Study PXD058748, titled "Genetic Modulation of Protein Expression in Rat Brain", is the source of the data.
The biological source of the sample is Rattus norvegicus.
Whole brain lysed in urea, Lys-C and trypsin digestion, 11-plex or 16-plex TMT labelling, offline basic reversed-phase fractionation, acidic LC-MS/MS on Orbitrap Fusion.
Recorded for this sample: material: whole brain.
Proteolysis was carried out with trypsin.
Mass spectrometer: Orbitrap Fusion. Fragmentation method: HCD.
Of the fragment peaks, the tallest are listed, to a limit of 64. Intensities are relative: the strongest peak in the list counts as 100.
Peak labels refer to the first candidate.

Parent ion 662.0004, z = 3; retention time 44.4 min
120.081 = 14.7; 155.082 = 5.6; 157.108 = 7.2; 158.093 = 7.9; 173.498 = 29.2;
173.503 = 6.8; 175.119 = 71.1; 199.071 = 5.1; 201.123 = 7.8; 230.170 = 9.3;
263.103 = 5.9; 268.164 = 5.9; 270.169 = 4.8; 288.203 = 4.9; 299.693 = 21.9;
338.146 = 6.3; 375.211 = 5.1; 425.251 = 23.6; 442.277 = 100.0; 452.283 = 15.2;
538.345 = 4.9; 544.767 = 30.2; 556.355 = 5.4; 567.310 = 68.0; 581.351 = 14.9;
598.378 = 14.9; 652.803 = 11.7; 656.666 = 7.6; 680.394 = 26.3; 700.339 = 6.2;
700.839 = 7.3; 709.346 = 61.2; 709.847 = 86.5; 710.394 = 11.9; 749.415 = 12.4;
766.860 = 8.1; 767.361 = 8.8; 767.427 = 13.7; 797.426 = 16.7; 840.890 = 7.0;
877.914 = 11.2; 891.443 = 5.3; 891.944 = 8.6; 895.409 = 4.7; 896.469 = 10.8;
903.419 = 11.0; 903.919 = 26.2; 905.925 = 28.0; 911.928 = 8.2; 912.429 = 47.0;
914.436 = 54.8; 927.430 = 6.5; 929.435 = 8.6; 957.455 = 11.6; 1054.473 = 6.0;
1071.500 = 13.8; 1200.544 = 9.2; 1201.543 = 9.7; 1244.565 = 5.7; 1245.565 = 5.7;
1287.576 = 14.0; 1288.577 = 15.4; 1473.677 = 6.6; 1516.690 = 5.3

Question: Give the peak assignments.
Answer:
imm F	120.081
int PG	155.082
y1-H2O	157.108
y1-NH3	158.093
y1	175.119
int LS	201.123
int PGL	268.164
y2	288.203
y5²⁺	299.693
y4-NH3	425.251
y4	442.277
b1	452.283
y9²⁺	544.767
b2	567.310
y5-NH3	581.351
y5	598.378
y11²⁺	652.803
b3	680.394
y12-H2O²⁺	700.339
y12-NH3²⁺	700.839
y12²⁺	709.346
y12²⁺ isotope	709.847
y6-NH3	710.394
b4-H2O	749.415
y13²⁺	766.860
y13²⁺ isotope	767.361
b4	767.427
y7-NH3	797.426
b5	896.469
y8-NH3	957.455
y9-NH3	1071.500
y10-NH3	1200.544
y10-NH3 isotope	1201.543
y11-NH3	1287.576
y11-NH3 isotope	1288.577

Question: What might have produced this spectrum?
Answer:
- (+304.21)-FDLSENC(+57.02)SERPGLR	firm, 99%